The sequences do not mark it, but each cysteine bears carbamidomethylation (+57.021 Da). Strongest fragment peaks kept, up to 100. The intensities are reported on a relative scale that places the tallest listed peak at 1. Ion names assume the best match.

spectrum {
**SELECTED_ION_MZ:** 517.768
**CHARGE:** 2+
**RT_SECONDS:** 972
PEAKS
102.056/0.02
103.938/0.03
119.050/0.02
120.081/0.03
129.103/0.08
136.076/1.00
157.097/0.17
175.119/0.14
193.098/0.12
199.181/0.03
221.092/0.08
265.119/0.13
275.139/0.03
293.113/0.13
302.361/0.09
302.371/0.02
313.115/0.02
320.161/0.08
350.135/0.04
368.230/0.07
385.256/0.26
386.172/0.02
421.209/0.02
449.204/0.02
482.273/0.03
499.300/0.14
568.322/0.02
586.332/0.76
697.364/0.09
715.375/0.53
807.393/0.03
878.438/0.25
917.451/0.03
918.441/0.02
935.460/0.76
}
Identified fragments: {"imm(Y)": 136.076, "y8": 935.460, "y5": 586.332, "y6": 715.375, "y3": 385.256, "y7": 878.438, "b2": 157.097, "y1": 175.119, "y4": 499.300, "int(YQ(deam)-CO)": 265.119, "int(YQ(deam))": 293.113, "int(GY-CO)": 193.098, "y6-H2O": 697.364, "a2": 129.103, "int(GY)": 221.092, "b3": 320.161, "y3-NH3": 368.230, "int(GYQ(deam))": 350.135, "y8-H2O": 917.451, "y4-NH3": 482.273, "y8-NH3": 918.441, "y5-H2O": 568.322, "a4": 421.209, "b4": 449.204}
Best hit: VGYQ(deam)SNPIR
ID confidence: 99%
Close rivals: -
Mods: deamidation on Q4
Chemical formula: C45H71N13O15
Intensity explained: 94%
Precursor neutral mass: 1033.521 Da
Stretches of unproven order: P7-I8

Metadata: Taxon: Legionella pneumophila. The study asks how transmembrane-domain effectors of Legionella pneumophila are secreted by the type IVb (Dot/Icm) secretion system. Bacterial crude membranes were separated on a sucrose density gradient into 12 fractions, and fractions were analysed by in-gel digestion and LC-MS/MS to profile effector localisation. Some inner membrane samples were urea-extracted before analysis. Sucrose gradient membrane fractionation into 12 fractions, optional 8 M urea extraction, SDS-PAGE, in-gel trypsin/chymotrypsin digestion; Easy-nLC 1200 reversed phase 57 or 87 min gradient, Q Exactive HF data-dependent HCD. Cleavage enzyme: trypsin. Dissociation method: HCD.